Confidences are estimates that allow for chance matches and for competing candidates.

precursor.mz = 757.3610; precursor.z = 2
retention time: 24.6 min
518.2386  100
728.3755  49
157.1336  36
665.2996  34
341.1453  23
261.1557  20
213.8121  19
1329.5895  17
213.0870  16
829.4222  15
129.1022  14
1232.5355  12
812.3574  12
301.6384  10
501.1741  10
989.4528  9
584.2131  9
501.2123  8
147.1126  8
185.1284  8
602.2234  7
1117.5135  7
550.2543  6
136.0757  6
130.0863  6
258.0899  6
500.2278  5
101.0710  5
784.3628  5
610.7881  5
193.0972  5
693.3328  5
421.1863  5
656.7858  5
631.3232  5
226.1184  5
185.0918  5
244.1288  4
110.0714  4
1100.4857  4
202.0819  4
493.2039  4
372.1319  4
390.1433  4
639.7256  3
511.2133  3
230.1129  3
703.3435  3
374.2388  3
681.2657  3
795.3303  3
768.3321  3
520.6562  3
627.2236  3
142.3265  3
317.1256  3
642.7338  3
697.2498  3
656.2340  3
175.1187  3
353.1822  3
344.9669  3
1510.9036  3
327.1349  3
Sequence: ALPDQC[Carbamidomethyl]TPLPC[Carbamidomethyl]NK
How sure: 50%
Other possibilities: AIPDQC[Carbamidomethyl]TPLPC[Carbamidomethyl]NK (50%)
Explained peaks (best match): 101.0710 [imm(Q)], 129.1022 [y1-H2O+], 130.0863 [y1-NH3+], 147.1126 [y1+], 157.1336 [a2+], 185.0918 [internal PD-CO], 185.1284 [b2+], 213.0870 [internal PD], 244.1288 [y2-NH3+], 258.0899 [internal PC[Carbamidomethyl]], 261.1557 [y2+], 341.1453 [internal PDQ], 372.1319 [internal PC[Carbamidomethyl]N], 390.1433 [internal QC[Carbamidomethyl]T], 421.1863 [y3+], 500.2278 [y4-H2O+], 501.1741 [internal PDQC[Carbamidomethyl]], 501.2123 [y4-NH3+], 518.2386 [y4+], 550.2543 [y9-H2O++], 602.2234 [internal PDQC[Carbamidomethyl]T], 631.3232 [y5+], 656.7858 [y11-NH3++], 665.2996 [y11++], 728.3755 [y6+], 768.3321 [b7-H2O+], 829.4222 [y7+], 989.4528 [y8+], 1100.4857 [y9-NH3+], 1117.5135 [y9+], 1232.5355 [y10+], 1329.5895 [y11+]

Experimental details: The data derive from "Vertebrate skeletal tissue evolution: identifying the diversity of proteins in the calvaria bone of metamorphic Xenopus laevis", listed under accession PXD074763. The sample originates from Xenopus laevis. Recorded for this sample: material: calvaria bone (frontoparietal); time: stage NF60 (metamorphic tadpole). Proteins were cut into peptides with trypsin. Data were collected with HCD fragmentation on Q Exactive HF-X.